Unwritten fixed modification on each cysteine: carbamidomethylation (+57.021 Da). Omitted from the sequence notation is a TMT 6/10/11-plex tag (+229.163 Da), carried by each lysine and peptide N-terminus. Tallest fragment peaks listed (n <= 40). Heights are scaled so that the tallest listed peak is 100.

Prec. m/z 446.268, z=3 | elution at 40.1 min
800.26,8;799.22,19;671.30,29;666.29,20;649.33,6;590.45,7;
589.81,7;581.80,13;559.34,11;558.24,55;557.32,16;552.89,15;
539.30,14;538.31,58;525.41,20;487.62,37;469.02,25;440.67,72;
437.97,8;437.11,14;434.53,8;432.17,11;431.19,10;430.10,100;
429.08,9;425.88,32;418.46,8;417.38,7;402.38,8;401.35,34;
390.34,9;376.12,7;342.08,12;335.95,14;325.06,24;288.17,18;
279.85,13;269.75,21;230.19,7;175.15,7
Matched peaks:
y1 175.15
y4++ 269.75
b3++ 279.85
y2 288.17
y6++ 390.34
y3 401.35
y3 isotope 402.38
y7++ 425.88
b7++ 525.41
y4 538.31
y4 isotope 539.30
b3 558.24
b3 isotope 559.34
b8++ 581.80
y5-NH3 649.33
y5 666.29
b4 671.30
b5 799.22
b5 isotope 800.26
First choice: QEALQHLIR
Confidence: 0.99
PTMs: only the fixed ones | Calculated mass: 1335.7826 Da | Matched intensity: 48% | Cleavages seen: 7 of 8 | From protein: Chromodomain-helicase-DNA-binding protein 1 (CHD1, O14646) | Neutral mass: 1335.782 Da | Residues the ladder does not order: Q1-E2

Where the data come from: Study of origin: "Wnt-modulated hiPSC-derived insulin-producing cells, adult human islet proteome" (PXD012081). The sample comes from Homo sapiens. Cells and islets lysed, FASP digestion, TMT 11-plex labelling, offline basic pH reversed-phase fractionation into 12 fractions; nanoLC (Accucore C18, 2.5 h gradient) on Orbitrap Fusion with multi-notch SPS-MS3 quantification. Sample details: run type: fraction series; material: hiPSC-derived pancreatic endocrine cells and adult pancreatic islets (mixed in TMT pool); extract: basic pH reversed-phase peptide fraction. Digestion: trypsin. Spectra from Orbitrap Fusion, fragmentation method CID. Fragment masses are of low resolution, good to about 0.5 m/z.